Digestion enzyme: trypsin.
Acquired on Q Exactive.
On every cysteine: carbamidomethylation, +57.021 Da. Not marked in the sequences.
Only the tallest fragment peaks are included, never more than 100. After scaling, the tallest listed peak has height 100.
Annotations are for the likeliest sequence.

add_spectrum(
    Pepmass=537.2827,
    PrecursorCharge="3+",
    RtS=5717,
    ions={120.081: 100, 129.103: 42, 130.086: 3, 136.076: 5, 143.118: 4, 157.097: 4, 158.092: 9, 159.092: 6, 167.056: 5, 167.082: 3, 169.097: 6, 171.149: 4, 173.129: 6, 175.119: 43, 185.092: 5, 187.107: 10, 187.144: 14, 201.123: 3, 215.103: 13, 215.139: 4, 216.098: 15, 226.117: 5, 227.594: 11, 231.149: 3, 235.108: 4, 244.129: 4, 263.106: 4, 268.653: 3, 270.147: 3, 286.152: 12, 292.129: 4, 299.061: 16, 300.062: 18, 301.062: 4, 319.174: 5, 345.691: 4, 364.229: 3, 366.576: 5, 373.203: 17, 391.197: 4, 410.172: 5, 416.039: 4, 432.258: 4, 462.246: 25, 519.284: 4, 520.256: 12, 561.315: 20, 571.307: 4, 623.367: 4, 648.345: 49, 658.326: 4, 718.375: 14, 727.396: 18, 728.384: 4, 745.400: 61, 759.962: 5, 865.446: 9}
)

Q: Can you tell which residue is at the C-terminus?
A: Arginine, symbol R.

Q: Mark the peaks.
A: [(175.119, "y1"), (462.246, "y3"), (561.315, "y4"), (648.345, "y5"), (745.400, "y6"), (373.203, "y6^2"), (215.103, "b2"), (571.307, "b5"), (718.375, "b6"), (865.446, "b7"), (158.092, "y1-NH3"), (187.107, "a2"), (157.097, "int(PS-CO)"), (167.082, "int(PS-H2O)"), (173.129, "int(VT-CO)"), (185.092, "int(PS)"), (201.123, "int(VT)"), (244.129, "int(KD)"), (391.197, "int(KDF)"), (410.172, "int(DFF)"), (120.081, "imm. F"), (159.092, "imm. W")]

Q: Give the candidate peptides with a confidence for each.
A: VDLKDFFPSVTWR
Estimated confidence: high

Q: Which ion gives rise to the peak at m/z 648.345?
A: The annotation at m/z 648.345 is y5, which stands for the last 5 residues (SVTWR), charge 1+.